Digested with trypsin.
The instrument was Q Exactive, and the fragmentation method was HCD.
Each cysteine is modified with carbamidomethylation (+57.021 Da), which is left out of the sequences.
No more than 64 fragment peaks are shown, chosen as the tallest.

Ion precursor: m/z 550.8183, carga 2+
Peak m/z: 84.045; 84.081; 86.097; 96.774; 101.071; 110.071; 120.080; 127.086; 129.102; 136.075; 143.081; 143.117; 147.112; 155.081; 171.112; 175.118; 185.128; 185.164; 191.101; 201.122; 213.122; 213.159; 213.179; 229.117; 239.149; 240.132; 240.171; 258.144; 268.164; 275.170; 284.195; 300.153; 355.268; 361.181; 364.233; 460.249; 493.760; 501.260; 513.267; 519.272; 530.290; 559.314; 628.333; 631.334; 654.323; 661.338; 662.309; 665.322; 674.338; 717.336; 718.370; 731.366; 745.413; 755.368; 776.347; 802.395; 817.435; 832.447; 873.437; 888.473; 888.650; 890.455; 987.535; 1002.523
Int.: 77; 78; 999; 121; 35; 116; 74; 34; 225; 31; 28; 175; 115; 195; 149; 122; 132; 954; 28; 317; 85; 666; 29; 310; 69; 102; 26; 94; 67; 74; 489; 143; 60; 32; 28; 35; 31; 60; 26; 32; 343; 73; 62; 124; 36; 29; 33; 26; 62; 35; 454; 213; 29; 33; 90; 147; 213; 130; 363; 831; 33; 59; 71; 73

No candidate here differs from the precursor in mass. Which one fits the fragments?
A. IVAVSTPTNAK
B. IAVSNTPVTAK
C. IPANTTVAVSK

A, i.e. IVAVSTPTNAK. Count the b and y ions that match: 9 for A, 5 for B and 2 for C.

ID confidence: 99%
Annotated peaks:
86.097 imm L/I
185.164 a2
888.473 y9
213.159 b2
284.195 b3
718.370 y7
530.290 y5
201.122 y2-17
129.102 y1-18
817.435 y8
143.117 VA-28 internal
171.112 VA internal
300.153 TPT internal
631.334 y6
147.112 y1
240.132 AVS-18 internal
258.144 AVS internal
84.081 imm K-17
987.535 y10
513.267 y5-17